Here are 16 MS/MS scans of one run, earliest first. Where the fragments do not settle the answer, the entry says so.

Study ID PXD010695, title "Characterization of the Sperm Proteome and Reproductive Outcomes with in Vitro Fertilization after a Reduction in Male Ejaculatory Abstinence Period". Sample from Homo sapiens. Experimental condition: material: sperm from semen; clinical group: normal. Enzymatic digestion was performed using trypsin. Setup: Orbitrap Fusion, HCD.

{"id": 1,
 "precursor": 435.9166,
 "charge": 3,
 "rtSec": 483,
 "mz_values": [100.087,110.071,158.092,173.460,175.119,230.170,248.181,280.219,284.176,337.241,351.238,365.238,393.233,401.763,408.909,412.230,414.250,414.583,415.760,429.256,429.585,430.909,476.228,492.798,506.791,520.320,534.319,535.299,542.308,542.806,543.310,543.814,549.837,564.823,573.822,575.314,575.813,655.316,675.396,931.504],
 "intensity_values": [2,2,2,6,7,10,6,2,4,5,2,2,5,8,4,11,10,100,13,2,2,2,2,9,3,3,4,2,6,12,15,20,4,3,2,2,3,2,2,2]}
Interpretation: [+229.1629]-K[+229.1629]NEPGM[+15.9949]R [90%]
Annotated peaks: 158.092: y1-NH3, 175.119: y1, 230.170: intact tag, 351.238: b2^2+, 412.230: y4-CH4SO, 414.583: parent-CH4SO^3+, 415.760: b3^2+, 476.228: y4, 492.798: b5^2+, 655.316: y6-CH4SO

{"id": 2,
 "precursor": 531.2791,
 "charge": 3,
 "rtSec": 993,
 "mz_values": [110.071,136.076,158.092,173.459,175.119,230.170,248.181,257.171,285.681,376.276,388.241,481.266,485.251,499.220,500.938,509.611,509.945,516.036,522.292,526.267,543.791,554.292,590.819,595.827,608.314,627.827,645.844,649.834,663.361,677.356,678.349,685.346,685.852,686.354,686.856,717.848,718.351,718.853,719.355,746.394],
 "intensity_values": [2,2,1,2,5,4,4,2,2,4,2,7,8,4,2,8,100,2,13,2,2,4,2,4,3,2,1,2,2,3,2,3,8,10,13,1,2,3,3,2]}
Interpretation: [+229.1629]-M[+15.9949]EEK[+229.1629]DFYR [90%]
Annotated peaks: 136.076: Imm-Y, 158.092: y1-NH3, 175.119: y1, 230.170: intact tag, 485.251: y3, 509.945: parent-CH4SO^3+, 543.791: y6^2+, 554.292: b5^2+, 608.314: y7^2+, 627.827: b6^2+

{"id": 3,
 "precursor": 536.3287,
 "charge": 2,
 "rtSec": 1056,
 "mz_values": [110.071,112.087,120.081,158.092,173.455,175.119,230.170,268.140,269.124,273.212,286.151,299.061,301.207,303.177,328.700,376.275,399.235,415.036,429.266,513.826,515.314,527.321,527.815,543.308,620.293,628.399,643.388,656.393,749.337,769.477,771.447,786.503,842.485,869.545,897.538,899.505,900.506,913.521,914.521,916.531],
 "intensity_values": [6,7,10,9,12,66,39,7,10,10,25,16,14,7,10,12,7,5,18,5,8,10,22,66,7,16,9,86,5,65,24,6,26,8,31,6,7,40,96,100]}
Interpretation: [+229.1629]-AQNLLQR [99%]
Annotated peaks: 112.087: Imm-R-NH3, 158.092: y1-NH3, 175.119: y1, 230.170: intact tag, 273.212: a1, 286.151: y2-NH3, 301.207: b1, 303.177: y2, 399.235: y3-NH3, 429.266: b2, 515.314: a3, 527.321: parent-H2O^2+, 527.815: parent-NH3^2+, 543.308: b3, 628.399: a4, 643.388: y5, 656.393: b4, 769.477: b5, 771.447: y6, 869.545: a6, 897.538: b6

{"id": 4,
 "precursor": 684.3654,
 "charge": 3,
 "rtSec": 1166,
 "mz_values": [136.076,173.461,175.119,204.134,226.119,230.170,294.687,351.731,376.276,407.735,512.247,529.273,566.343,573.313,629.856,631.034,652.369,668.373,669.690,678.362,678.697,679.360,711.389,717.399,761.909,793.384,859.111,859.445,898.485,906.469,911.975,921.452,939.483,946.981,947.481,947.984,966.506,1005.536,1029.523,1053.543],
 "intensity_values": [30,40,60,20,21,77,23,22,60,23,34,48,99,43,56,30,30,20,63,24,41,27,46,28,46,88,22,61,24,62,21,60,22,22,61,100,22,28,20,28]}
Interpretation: [+229.1629]-TTRPETMVIYTPQER [99%]
Annotated peaks: 136.076: Imm-Y, 175.119: y1, 226.119: int(PQ), 230.170: intact tag, 294.687: b3^2+, 407.735: b5^2+, 512.247: y4-NH3, 529.273: y4, 573.313: b8^2+, 629.856: b9^2+, 678.362: parent-H2O^3+, 678.697: parent-H2O^3+ isotope, 711.389: b10^2+, 761.909: b11^2+, 793.384: y6, 898.485: b6-NH3, 906.469: y7, 1005.536: y8, 1029.523: b7-NH3

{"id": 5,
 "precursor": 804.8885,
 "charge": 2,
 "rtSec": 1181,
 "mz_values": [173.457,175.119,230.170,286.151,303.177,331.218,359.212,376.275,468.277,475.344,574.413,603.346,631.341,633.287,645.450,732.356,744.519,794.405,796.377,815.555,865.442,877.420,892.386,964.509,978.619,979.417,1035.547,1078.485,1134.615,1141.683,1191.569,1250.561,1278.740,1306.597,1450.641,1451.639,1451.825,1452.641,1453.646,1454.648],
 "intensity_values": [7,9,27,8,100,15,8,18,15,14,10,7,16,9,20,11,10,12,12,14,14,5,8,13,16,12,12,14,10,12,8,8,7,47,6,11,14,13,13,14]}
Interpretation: [+229.1629]-ENC[+57.0215]VC[+57.0215]SVIDQR [99%]
Annotated peaks: 175.119: y1, 230.170: intact tag, 286.151: y2-NH3, 303.177: y2, 331.218: a1, 359.212: b1, 633.287: b3, 732.356: b4, 796.377: parent-NH3^2+, 877.420: y7, 892.386: b5, 979.417: b6, 1078.485: b7, 1191.569: b8, 1250.561: y10, 1306.597: b9
Likely interfering peptide: [+229.1629]-THYYAVAVVK[+229.1629] (2+, m/z 804.98): 376.275: y1, 468.277: b2, 475.344: y2, 574.413: y3, 631.341: b3, 645.450: y4, 744.519: y5, 794.405: b4, 815.555: y6, 865.442: b5, 964.509: b6, 978.619: y7, 1035.547: b7, 1134.615: b8, 1141.683: y8, 1278.740: y9

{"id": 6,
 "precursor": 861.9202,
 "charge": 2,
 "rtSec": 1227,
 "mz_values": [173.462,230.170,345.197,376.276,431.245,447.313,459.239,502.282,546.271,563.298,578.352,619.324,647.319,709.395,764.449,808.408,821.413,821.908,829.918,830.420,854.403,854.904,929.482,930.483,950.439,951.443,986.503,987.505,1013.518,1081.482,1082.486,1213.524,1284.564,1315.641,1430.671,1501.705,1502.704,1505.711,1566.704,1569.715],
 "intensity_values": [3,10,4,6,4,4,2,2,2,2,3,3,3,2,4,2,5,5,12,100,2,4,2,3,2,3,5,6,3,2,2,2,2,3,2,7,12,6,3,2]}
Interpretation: [+229.1629]-DNSTM[+15.9949]GYMMAK[+229.1629] [90%]
Annotated peaks: 230.170: intact tag, 345.197: b1, 376.276: y1, 431.245: a2, 447.313: y2, 459.239: b2, 546.271: b3, 578.352: y3, 619.324: a4, 647.319: b4, 709.395: y4, 829.918: parent-CH4SO^2+, 929.482: y6, 950.439: b7-CH4SO, 951.443: b7-CH4SO isotope, 1081.482: b8-CH4SO, 1082.486: b8-CH4SO isotope

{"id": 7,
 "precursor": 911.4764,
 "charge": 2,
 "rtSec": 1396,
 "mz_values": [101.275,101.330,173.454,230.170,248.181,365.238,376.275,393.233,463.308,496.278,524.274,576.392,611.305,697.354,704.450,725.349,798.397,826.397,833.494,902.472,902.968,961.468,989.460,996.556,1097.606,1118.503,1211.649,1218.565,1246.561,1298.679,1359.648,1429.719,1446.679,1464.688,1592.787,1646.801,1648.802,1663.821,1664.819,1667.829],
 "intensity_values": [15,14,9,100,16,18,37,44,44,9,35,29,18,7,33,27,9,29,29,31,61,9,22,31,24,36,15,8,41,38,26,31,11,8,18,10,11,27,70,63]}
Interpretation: [+229.1629]-YMSNTYEQLSK[+229.1629] [99%]
Annotated peaks: 230.170: intact tag, 365.238: a1, 376.275: y1, 393.233: b1, 463.308: y2, 496.278: a2, 524.274: b2, 576.392: y3, 611.305: b3, 697.354: a4, 704.450: y4, 725.349: b4, 798.397: a5, 826.397: b5, 833.494: y5, 902.472: parent-H2O^2+, 902.968: parent-NH3^2+, 961.468: a6, 989.460: b6, 996.556: y6, 1097.606: y7, 1118.503: b7, 1211.649: y8, 1218.565: a8, 1246.561: b8, 1298.679: y9, 1359.648: b9, 1429.719: y10, 1446.679: b10

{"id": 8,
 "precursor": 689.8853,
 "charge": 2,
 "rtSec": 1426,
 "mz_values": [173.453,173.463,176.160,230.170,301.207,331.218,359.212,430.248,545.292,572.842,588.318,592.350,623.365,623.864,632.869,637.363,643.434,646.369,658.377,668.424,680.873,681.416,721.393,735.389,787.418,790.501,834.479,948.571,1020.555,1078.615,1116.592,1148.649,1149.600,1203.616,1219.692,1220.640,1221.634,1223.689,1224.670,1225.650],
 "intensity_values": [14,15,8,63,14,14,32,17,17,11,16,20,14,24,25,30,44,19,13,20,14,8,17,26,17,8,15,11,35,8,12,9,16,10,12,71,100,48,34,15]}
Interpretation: [+229.1629]-EWLEK[+229.1629]ES [99%]
Annotated peaks: 230.170: intact tag, 331.218: a1, 359.212: b1, 545.292: b2, 572.842: b5^2+, 592.350: y3, 637.363: b6^2+, 658.377: b3, 680.873: parent-H2O^2+, 721.393: y4, 787.418: b4, 834.479: y5, 1020.555: y6

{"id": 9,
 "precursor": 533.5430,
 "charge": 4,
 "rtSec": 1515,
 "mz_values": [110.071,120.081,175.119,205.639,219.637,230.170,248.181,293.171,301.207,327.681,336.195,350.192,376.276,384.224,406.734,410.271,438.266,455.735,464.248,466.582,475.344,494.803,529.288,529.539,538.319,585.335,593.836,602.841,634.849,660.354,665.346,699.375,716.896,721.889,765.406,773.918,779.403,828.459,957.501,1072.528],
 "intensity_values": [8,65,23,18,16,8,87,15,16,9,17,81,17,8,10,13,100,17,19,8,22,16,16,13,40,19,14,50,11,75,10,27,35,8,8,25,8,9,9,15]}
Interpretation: [+229.1629]-HAMLEM[+15.9949]NARSLQQK[+229.1629] [30%]; alternatively [+229.1629]-HAM[+15.9949]LEMNARSLQQK[+229.1629] [25%]; alternatively none of these [45%]
Localization is not certain.
Annotated peaks, assuming the first: 110.071: Imm-H, 219.637: b2^2+, 230.170: intact tag, 376.276: y1, 410.271: a2, 438.266: b2, 529.288: parent-NH3^4+, 529.539: parent-NH3^4+ isotope

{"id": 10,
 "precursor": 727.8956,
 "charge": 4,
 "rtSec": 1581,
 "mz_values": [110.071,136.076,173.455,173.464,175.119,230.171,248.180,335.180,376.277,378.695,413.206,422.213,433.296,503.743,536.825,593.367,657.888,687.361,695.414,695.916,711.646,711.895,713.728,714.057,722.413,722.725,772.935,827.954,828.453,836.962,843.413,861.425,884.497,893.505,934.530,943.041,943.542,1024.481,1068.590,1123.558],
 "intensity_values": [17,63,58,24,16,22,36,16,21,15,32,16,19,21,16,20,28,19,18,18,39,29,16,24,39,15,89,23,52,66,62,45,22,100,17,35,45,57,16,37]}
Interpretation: [+229.1629]-QGGSQSSYVLQTEELVANK[+229.1629]QQR [99%]
Annotated peaks: 136.076: Imm-Y, 175.119: y1, 230.171: intact tag, 536.825: y7^2+, 593.367: y8^2+, 657.888: y9^2+, 687.361: b5, 722.413: y10^2+, 772.935: y11^2+, 827.954: y12-H2O^2+, 828.453: y12-NH3^2+, 836.962: y12^2+, 843.413: b7-H2O, 861.425: b7, 884.497: y13-H2O^2+, 893.505: y13^2+, 934.530: y14-NH3^2+, 943.041: y14^2+, 943.542: y14^2+ isotope, 1024.481: b8, 1123.558: b9

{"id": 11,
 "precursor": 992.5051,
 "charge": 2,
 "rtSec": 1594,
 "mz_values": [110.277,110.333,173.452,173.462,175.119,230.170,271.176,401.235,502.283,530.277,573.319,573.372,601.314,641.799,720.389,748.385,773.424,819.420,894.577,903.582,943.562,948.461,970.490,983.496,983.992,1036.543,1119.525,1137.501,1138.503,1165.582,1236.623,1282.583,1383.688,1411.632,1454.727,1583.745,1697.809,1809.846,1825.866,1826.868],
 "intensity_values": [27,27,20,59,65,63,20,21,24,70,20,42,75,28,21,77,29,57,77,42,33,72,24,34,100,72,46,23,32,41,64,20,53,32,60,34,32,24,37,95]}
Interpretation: [+229.1629]-GNEAFAEGNYETAILR [99%]
Annotated peaks: 175.119: y1, 230.170: intact tag, 271.176: y2-NH3, 401.235: b2, 502.283: a3, 530.277: b3, 573.319: a4, 573.372: y5, 601.314: b4, 720.389: a5, 748.385: b5, 819.420: b6, 948.461: b7, 983.496: parent-H2O^2+, 983.992: parent-NH3^2+, 1036.543: y9, 1119.525: b9, 1165.582: y10, 1236.623: y11, 1282.583: b10, 1383.688: y12, 1411.632: b11, 1454.727: y13, 1697.809: y15

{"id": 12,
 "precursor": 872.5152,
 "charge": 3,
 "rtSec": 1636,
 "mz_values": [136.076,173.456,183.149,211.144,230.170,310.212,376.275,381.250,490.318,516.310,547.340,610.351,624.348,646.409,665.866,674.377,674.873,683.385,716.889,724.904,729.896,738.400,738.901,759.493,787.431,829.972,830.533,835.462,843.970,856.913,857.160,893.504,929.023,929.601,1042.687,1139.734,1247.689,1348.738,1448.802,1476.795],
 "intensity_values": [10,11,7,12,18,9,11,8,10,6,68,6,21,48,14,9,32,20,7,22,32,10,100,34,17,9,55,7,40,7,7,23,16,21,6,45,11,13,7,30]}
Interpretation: [+229.1629]-K[+229.1629]VSEESETQPLVALVGNK[+229.1629] [99%]
Annotated peaks: 183.149: int(PL-CO), 211.144: int(PL), 230.170: intact tag, 310.212: int(PLV), 376.275: y1, 381.250: int(PLVA), 490.318: y2, 516.310: b5^2+, 547.340: y3, 624.348: b7^2+, 646.409: y4, 665.866: b8-H2O^2+, 674.873: b8^2+, 729.896: b9-H2O^2+, 738.901: b9^2+, 759.493: y5, 787.431: b10^2+, 830.533: y6, 835.462: b11-NH3^2+, 843.970: b11^2+, 893.504: b12^2+, 929.023: b13^2+, 929.601: y7, 1042.687: y8, 1139.734: y9, 1247.689: b7, 1348.738: b8, 1448.802: a9, 1476.795: b9

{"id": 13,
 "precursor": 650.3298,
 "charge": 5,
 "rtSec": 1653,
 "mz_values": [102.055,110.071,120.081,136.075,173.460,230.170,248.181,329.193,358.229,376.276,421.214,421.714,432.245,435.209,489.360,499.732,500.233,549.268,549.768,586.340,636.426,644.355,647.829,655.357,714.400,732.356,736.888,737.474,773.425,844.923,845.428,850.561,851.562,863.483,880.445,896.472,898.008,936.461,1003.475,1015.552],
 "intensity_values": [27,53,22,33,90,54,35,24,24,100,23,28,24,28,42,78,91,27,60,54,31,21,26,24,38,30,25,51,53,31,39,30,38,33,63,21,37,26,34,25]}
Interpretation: [+229.1629]-QLDQC[+57.0215]EMILQASEYEDLEHK[+229.1629]PGR [90%]
Annotated peaks: 102.055: Imm-E, 110.071: Imm-H, 136.075: Imm-Y, 230.170: intact tag, 329.193: y3, 358.229: b1, 586.340: b3, 655.357: y9^2+, 714.400: b4, 736.888: y10^2+, 844.923: y12^2+, 845.428: y12^2+ isotope, 880.445: y13^2+, 1003.475: b6

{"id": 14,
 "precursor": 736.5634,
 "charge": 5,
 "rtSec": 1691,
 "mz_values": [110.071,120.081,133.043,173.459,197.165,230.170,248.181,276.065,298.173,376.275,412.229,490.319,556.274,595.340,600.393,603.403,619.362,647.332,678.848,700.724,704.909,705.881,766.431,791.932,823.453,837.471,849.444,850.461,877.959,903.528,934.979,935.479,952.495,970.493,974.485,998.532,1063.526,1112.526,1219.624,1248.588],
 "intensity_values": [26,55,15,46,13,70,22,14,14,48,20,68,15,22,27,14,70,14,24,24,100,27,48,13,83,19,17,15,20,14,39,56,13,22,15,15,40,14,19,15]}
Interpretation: [+229.1629]-HIDIDPNNAHILDGNAADLQAEC[+57.0215]DAFENK[+229.1629] [99%]
Annotated peaks: 110.071: Imm-H, 120.081: Imm-F, 133.043: Imm-C(cam), 230.170: intact tag, 276.065: int(C[+57.0215]D), 298.173: b3^2+, 376.275: y1, 412.229: b5^2+, 490.319: y2, 595.340: b3, 619.362: y3, 647.332: b16^3+, 678.848: b10^2+, 766.431: y4, 791.932: b12^2+, 823.453: b5, 837.471: y5, 849.444: b13^2+, 877.959: b14^2+, 934.979: b15^2+, 935.479: b15^2+ isotope, 952.495: y6, 970.493: b16^2+, 1063.526: b18^2+, 1112.526: y7, 1219.624: b9

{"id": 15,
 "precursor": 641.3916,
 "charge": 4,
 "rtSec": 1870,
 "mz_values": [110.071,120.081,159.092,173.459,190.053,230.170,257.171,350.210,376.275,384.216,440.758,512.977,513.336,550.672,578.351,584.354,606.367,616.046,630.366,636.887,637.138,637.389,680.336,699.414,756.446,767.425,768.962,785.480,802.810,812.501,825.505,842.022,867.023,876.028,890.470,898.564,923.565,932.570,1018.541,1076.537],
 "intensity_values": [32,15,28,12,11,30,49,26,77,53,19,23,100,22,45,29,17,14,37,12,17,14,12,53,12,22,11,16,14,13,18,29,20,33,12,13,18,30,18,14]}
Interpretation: [+229.1629]-TLGEHIIK[+229.1629]EGLTLWHK[+229.1629] [99%]
Annotated peaks: 110.071: Imm-H, 159.092: Imm-W, 230.170: intact tag, 257.171: y2^2+, 350.210: y3^2+, 376.275: y1, 384.216: b5^2+, 440.758: b6^2+, 512.977: b10^3+, 513.336: y2, 550.672: b11^3+, 584.354: b12^3+, 630.366: b4, 636.887: parent-H2O^4+, 637.138: parent-NH3^4+, 637.389: parent-NH3^4+ isotope, 699.414: y3, 767.425: b5, 768.962: b10^2+, 785.480: y9^2+, 812.501: y4, 825.505: b11^2+, 842.022: y10^2+, 867.023: b12-H2O^2+, 876.028: b12^2+, 898.564: y11^2+, 923.565: b13-H2O^2+, 932.570: b13^2+

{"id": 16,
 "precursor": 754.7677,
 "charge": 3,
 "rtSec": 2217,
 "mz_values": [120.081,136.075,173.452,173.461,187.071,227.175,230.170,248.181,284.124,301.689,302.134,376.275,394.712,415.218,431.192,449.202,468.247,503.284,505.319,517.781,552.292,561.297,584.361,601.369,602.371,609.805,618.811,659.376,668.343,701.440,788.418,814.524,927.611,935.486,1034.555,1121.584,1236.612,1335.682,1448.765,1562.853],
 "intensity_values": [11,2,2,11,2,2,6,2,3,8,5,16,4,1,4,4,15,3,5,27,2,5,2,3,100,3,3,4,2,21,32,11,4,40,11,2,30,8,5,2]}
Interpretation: [+229.1629]-C[+57.0215]LVGEFVSDVLLVPEK[+229.1629] [99%]
Annotated peaks: 120.081: Imm-F, 187.071: int(GE), 227.175: int(LL), 230.170: intact tag, 284.124: int(VSD-H2O), 301.689: y3^2+, 302.134: int(VSD), 376.275: y1, 415.218: int(SDVL), 449.202: int(FVSD), 503.284: b2, 505.319: y2, 584.361: y3-H2O, 602.371: y3, 659.376: b4, 701.440: y4, 788.418: b5, 814.524: y5, 927.611: y6, 935.486: b6, 1034.555: b7, 1121.584: b8, 1236.612: b9, 1335.682: b10, 1448.765: b11